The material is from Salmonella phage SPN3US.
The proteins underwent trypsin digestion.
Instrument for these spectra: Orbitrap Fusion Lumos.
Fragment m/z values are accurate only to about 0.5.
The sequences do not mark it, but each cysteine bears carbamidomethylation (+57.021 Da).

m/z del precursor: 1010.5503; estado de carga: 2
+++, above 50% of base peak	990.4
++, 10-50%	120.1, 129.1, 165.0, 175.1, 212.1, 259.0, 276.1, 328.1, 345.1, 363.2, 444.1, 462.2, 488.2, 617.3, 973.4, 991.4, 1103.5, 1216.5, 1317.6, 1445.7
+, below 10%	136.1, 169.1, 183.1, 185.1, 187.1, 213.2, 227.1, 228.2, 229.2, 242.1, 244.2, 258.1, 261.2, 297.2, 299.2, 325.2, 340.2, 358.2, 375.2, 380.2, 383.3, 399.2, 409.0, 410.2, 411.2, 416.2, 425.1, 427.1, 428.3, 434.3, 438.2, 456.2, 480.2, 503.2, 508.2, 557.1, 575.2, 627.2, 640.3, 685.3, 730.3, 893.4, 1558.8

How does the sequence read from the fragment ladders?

The precursor is at m/z 1010.5503, its charge is 2+, and its neutral mass is 2019.086 Da.

y series, C-terminal end first, starting from the mass of water plus a proton (19.018):
y1 175.1: +156.1 = R
y3 375.2: +200.1 = possibly A + E, or L/I + S, or T + V (order not shown)
y4 503.2: +128.0 = K/Q
y5 617.3: +114.1 = N
y6 730.3: +113.0 = L/I
y7 893.4: +163.1 = Y
y8 990.4: +97.0 = P
y9 1103.5: +113.1 = L/I
y10 1216.5: +113.0 = L/I
y11 1317.6: +101.1 = T
y12 1445.7: +128.1 = K/Q
y13 1558.8: +113.1 = L/I
Difference between MH+ and the last y ion: 461.3 = a stretch of undetermined residues

Take a proton (1.007) as the start and read the b series from the N-terminus:
b2 276.1: +275.1 = possibly C(+57.02) + D, or F + K/Q, or K/Q + M(+15.99) (order not shown)
b3 363.2: +87.1 = S
b4 462.2: +99.0 = V
b5 575.2: +113.0 = L/I

Partial sequence: [275.1]SVL(K/Q)TLLPYLN(K/Q)[200.1]R. Leu and Ile weigh the same, so both are written L.

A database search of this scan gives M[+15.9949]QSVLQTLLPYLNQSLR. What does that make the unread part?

M[+15.9949]Q weighs 275.094, for the gap of 275.1.
SL weighs 200.116, for the gap of 200.1.
The whole peptide comes to 2019.082 Da, against 2019.086 measured.

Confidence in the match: near certain
Identified fragments: y8 990.4 | b2 276.1 | y9 1103.5 | b4-H2O 444.1 | b3-H2O 345.1 | y8 isotope 991.4 | b3 363.2 | y11 1317.6 | b4 462.2 | y1 175.1 | y10 1216.5 | b2-NH3 259.0 | a1 120.1 | y12 1445.7 | y5 617.3 | y8-NH3 973.4 | a4 434.3 | b5-H2O 557.1 | b2-H2O 258.1 | imm Y 136.1 | b5 575.2 | y3-NH3 358.2 | y7 893.4 | y6 730.3 | y13 1558.8 | y3 375.2 | y4 503.2 | b6-H2O 685.3